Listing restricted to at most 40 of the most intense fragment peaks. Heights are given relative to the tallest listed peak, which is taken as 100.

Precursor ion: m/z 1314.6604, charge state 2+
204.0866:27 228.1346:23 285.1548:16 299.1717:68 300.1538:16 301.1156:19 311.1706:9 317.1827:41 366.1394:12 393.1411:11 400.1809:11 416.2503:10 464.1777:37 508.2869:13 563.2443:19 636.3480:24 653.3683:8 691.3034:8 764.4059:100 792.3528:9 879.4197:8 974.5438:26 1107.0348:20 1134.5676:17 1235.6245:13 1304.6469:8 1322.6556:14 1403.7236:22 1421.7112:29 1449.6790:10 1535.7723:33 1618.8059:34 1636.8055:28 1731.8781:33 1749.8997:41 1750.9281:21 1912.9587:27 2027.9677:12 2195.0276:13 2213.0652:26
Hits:
1. VTGLHQQPLC(cam)TSVNTIYDNAVQGL - near certain
Modifications: carbamidomethylation on C10 | Chemical formula: C113H182N32O38S | Intensity explained: 86% | Backbone bonds with an ion: 15 of 23 | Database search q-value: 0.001 | Protein: Leucine-rich repeat-containing protein 59 (Lrrc59, Q922Q8) | Organism: Mus musculus | Specificity: one end was not made by the enzyme | Order not shown by the fragments: V1-H5, P8-L9, N19-A20, Q22-L24
Annotation:
y3+	317.1827
y4+	416.2503
y8+	879.4197
b5+	508.2869
b6+	636.3480
b7+	764.4059
b9+	974.5438
b10+	1134.5676
b11+	1235.6245
b12+	1322.6556
b13+	1421.7112
b14+	1535.7723
b15+	1636.8055
b16+	1749.8997
b17+	1912.9587
b18+	2027.9677
b20+	2213.0652
b20++	1107.0348
y3-H2O+	299.1717
y3-NH3+	300.1538
b12-H2O+	1304.6469
b13-H2O+	1403.7236
b15-H2O+	1618.8059
b16-H2O+	1731.8781
b20-H2O+	2195.0276
int(VQ)	228.1346
int(NAV)	285.1548
int(DNA)	301.1156
int(YDN)	393.1411
int(DNAV)	400.1809
int(YDNA)	464.1777

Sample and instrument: In terms of species, the sample is from Mus musculus. Sample conditions: strain: NOD; material: pancreatic islets. The peptides result from digestion with trypsin. Instrument used: timsTOF. These are deconvoluted peaks, so an ion of higher charge, the precursor included, can appear at its 1+ m/z.